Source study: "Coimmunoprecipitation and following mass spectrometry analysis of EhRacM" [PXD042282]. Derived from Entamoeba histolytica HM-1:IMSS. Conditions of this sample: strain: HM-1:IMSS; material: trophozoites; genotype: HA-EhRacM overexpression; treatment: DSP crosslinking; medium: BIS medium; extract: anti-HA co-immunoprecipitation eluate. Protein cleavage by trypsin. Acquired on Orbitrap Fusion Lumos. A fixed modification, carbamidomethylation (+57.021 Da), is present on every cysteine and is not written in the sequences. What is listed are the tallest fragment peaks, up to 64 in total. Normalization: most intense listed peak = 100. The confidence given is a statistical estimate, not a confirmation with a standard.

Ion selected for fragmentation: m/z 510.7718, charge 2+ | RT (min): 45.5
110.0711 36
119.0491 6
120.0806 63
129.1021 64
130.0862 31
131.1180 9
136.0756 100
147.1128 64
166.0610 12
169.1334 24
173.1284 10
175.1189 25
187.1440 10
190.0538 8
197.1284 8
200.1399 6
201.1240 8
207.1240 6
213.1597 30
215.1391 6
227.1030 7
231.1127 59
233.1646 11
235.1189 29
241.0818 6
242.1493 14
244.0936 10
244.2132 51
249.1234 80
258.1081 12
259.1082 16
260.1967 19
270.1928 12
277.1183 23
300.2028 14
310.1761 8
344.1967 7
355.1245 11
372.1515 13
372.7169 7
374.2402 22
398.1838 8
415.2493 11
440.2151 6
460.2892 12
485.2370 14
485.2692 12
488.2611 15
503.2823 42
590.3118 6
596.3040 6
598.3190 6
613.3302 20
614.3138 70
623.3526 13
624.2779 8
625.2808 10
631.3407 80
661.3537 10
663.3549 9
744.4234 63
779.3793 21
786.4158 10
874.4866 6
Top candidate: EFIQENIK [99%]
Modifications: none
Theoretical neutral mass: 1019.5288 Da
Error: +0.3 ppm
Explained intensity: 52%
Backbone bonds with an ion: 6 of 7
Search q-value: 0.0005
Species: Entamoeba histolytica
Neutral mass: 1019.529 Da
Stretches of unproven order: E1-F2
Annotated peaks: 120.0806 -> Imm-F | 129.1021 -> y1-18 | 130.0862 -> y1-17 | 147.1128 -> y1 | 242.1493 -> int. IQ | 244.0936 -> int. EN | 249.1234 -> a2 | 258.1081 -> int. QE | 259.1082 -> b2-18 | 260.1967 -> y2 | 277.1183 -> b2 | 372.1515 -> int. QEN | 372.7169 -> y6(2+) | 374.2402 -> y3 | 485.2370 -> int. IQEN | 485.2692 -> y4-18 | 503.2823 -> y4 | 613.3302 -> y5-18 | 614.3138 -> y5-17 | 631.3407 -> y5 | 744.4234 -> y6
Probably mixed in: YPHPELQANDTIK, 3+, precursor 509.26. Ions: 398.1838 -> b3 | 590.3118 -> y5 | 624.2779 -> b5 | 661.3537 -> y6